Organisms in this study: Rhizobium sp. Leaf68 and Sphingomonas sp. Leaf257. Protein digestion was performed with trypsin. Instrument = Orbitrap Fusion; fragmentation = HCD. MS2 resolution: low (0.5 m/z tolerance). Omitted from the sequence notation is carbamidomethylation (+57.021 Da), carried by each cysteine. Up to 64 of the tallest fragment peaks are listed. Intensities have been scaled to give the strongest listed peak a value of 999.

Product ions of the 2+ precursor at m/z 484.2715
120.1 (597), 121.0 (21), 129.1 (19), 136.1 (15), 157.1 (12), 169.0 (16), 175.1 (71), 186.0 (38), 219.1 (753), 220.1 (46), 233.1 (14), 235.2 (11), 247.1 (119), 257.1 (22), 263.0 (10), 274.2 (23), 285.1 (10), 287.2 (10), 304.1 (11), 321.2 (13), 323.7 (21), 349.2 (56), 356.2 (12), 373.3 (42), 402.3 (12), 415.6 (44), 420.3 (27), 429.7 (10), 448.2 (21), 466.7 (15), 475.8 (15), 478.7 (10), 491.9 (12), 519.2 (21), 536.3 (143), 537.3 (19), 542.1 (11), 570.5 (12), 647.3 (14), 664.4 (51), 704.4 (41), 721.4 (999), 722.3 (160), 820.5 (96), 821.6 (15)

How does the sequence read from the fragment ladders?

The precursor's neutral mass is 966.528 Da, given m/z 484.2715 and charge 2+.

y series, C-terminal residue first, counted from water plus a proton (19.018):
y1 175.1: +156.1 = R
y2 274.2: +99.1 = V
y3 373.3: +99.1 = V
y4 536.3: +163.0 = Y
y5 664.4: +128.1 = K/Q
y6 721.4: +57.0 = G
y7 820.5: +99.1 = V
Spacing between the final y ion and MH+: 147.0 = F

Record: peptide FVGQYVVR, matched; mass 966.529 Da, calculated. Telling K from Q takes more than these masses.

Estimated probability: 0.99
Interpreted peaks: 175.1 (y1) | 274.2 (y2) | 373.3 (y3) | 536.3 (y4) | 664.4 (y5) | 721.4 (y6) | 820.5 (y7) | 247.1 (b2) | 257.1 (y2-NH3) | 519.2 (y4-NH3) | 704.4 (y6-NH3) | 219.1 (a2) | 537.3 (y4 13C) | 722.3 (y6 13C) | 821.6 (y7 13C)